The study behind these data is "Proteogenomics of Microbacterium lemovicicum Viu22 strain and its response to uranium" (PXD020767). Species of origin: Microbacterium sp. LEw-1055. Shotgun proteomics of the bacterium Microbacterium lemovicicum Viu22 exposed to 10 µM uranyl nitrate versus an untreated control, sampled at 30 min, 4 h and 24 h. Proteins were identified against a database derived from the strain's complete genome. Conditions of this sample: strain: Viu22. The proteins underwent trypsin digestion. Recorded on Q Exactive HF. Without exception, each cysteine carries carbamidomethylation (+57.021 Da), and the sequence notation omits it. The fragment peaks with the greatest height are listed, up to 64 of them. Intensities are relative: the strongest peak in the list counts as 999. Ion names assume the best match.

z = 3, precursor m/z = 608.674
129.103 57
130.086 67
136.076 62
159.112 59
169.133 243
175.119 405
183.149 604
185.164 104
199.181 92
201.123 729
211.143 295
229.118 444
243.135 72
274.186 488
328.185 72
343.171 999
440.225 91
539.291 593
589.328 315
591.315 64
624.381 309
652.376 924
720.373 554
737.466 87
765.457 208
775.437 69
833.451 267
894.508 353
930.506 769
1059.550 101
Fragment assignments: 175.119 y1 +R, 274.186 y2 +V, 589.328 y5 +SVE, 720.373 y6 +M, 833.451 y7 +L, 930.506 y8 +P, 1059.550 y9 +E, 343.171 b3 +RAD, 440.225 b4 +P, 539.291 b5 +V, 652.376 b6 +I, 765.457 b7 +L, 894.508 b8 +E, 243.135 y4-NH3^2, 624.381 a6, 737.466 a7, 183.149 internal-PL-CO, 201.123 internal-VE-CO, 211.143 internal-PL, 229.118 internal-VE, 328.185 internal-VEV
Hits:
1) RADPVILEPLMSVEVR (99%)
Explained intensity: 91%
Cleavages seen: 11 of 15
Neutral mass: 1823.000 Da